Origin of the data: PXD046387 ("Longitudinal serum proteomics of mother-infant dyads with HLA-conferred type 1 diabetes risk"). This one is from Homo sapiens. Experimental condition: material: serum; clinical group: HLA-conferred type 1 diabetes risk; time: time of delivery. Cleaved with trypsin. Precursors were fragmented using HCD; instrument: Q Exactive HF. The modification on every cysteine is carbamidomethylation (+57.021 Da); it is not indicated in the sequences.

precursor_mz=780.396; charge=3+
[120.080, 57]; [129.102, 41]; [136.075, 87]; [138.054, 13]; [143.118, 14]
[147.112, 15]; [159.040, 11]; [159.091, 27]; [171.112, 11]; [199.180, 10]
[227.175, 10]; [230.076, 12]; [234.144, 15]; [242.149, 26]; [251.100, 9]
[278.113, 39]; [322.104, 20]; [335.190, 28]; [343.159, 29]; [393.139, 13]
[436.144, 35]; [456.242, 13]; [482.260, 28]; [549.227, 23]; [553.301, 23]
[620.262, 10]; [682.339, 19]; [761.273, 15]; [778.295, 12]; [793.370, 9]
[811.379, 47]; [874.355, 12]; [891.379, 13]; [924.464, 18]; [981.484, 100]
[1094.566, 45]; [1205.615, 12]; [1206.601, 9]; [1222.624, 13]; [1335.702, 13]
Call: [Carbamyl]-DYNLNDILLQLGIEEAFTSK (confidence 0.75); something unlisted (confidence 0.25)
Annotated peaks:
* 147.112 = y_1+
* 234.144 = y_2+
* 335.190 = y_3+
* 482.260 = y_4+
* 553.301 = y_5+
* 682.339 = y_6+
* 811.379 = y_7+
* 924.464 = y_8+
* 981.484 = y_9+
* 1094.566 = y_10+
* 1222.624 = y_11+
* 1335.702 = y_12+
* 159.040 = b_1+
* 322.104 = b_2+
* 436.144 = b_3+
* 549.227 = b_4+
* 778.295 = b_6+
* 891.379 = b_7+
* 129.102 = y_1-H2O+
* 793.370 = y_7-H2O+
* 761.273 = b_6-NH3+
* 874.355 = b_7-NH3+
* 143.118 = internal LG-CO
* 171.112 = internal LG
* 199.180 = internal IL-CO
* 227.175 = internal IL
* 230.076 = internal ND
* 242.149 = internal LQ
* 278.113 = internal YN
* 343.159 = internal LND
* 456.242 = internal LNDI
* 120.080 = Imm-F
* 136.075 = Imm-Y